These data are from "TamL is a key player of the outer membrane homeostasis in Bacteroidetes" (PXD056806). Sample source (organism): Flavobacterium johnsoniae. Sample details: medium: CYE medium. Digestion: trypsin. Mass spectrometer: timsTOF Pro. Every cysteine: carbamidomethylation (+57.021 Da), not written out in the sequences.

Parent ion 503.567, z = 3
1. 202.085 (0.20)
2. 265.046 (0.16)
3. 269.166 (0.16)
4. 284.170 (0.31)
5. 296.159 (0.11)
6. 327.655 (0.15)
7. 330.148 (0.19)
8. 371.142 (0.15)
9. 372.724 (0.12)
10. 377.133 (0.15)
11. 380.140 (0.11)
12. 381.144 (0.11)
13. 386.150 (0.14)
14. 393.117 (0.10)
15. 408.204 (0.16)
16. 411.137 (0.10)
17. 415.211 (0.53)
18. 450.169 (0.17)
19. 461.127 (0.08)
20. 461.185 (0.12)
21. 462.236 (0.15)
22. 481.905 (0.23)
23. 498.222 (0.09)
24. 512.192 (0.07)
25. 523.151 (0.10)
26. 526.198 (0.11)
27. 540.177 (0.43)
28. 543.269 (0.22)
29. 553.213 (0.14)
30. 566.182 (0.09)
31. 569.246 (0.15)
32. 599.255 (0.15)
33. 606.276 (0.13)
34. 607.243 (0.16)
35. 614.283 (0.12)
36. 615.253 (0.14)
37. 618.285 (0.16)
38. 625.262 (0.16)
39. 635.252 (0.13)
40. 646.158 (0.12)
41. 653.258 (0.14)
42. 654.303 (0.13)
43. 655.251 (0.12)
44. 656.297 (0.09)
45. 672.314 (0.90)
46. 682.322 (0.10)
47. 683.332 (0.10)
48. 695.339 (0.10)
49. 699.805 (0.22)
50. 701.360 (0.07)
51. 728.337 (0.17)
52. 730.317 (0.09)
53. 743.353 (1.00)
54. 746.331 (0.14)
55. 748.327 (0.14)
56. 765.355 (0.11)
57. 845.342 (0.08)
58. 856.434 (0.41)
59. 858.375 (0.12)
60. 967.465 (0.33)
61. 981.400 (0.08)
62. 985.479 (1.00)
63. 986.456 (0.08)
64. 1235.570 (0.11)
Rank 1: ICSYELAEQMHK, 0.99
Formula: C64H101N17O21S2 | Theoretical neutral mass: 1507.6799 Da | Bond coverage: 8 of 11 | Source protein: Alpha/beta hydrolase fold protein (Fjoh_3736, A5FDH2) | Residues: 260-271 | Taxon: Flavobacterium johnsoniae | Residues the ladder does not order: I1-C2, S3-Y4, H11-K12
Explained peaks:
284.170,y2
327.655,y5-H2O^2+
415.211,y3
540.177,int CSYE
543.269,y4
618.285,y10^2+
625.262,a5
635.252,b5-H2O
653.258,b5
654.303,y5-H2O
672.314,y5
743.353,y6
748.327,b6-H2O
856.434,y7
967.465,y8-H2O
985.479,y8
1235.570,y10